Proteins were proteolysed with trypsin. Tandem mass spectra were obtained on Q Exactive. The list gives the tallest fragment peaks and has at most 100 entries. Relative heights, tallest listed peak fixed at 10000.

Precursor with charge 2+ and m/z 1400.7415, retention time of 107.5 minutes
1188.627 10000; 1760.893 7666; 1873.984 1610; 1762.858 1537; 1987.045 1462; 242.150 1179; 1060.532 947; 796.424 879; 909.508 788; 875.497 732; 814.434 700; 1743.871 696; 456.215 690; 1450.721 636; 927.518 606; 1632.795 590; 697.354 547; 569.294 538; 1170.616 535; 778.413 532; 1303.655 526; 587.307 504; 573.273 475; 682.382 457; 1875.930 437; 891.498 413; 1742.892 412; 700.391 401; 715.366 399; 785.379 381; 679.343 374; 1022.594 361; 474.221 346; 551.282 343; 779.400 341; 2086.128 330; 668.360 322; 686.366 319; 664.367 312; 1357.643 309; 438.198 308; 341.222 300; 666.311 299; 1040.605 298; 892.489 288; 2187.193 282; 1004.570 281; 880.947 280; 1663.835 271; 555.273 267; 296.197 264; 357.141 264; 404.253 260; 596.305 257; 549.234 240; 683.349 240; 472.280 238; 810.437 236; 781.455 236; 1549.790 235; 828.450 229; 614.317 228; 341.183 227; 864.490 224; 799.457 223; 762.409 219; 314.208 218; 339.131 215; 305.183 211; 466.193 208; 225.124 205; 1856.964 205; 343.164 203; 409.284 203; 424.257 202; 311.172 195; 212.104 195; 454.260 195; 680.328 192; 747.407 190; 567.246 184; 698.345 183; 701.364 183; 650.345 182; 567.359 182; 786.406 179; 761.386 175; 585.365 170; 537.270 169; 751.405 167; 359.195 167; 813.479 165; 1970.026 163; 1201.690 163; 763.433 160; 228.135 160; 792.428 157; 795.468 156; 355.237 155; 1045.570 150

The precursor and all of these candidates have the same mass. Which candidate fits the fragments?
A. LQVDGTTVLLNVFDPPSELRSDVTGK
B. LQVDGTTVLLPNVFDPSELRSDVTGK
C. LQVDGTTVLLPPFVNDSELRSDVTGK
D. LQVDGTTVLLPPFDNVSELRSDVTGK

Choose B, LQVDGTTVLLPNVFDPSELRSDVTGK. Matched b and y fragment ions: 18 for A, 22 for B, 18 for C and 18 for D.

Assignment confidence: 99%
Ions assigned: 212.104: internal PN, 225.124: b2-17, 228.135: internal QV, 242.150: b2, 296.197: internal TVL-18, 305.183: y3, 311.172: internal PNV, 314.208: internal TVL, 341.222: b3, 343.164: internal QVD, 359.195: internal GTTV, 404.253: y4, 424.257: internal LPNV, 573.273: internal PNVFD, 596.305: b6-18, 614.317: b6, 697.354: b7-18, 698.345: b7-17, 715.366: b7, 762.409: y7, 796.424: b8-18, 814.434: b8, 875.497: y8, 880.947: y16(2+), 909.508: b9-18, 927.518: b9, 1022.594: b10-18, 1040.605: b10, 1170.616: y11-18, 1188.627: y11, 1303.655: y12, 1450.721: y13, 1549.790: y14, 1663.835: y15, 1742.892: y16-18, 1743.871: y16-17, 1760.893: y16, 1856.964: y17-17, 1873.984: y17, 1970.026: y18-17, 1987.045: y18, 2086.128: y19, 2187.193: y20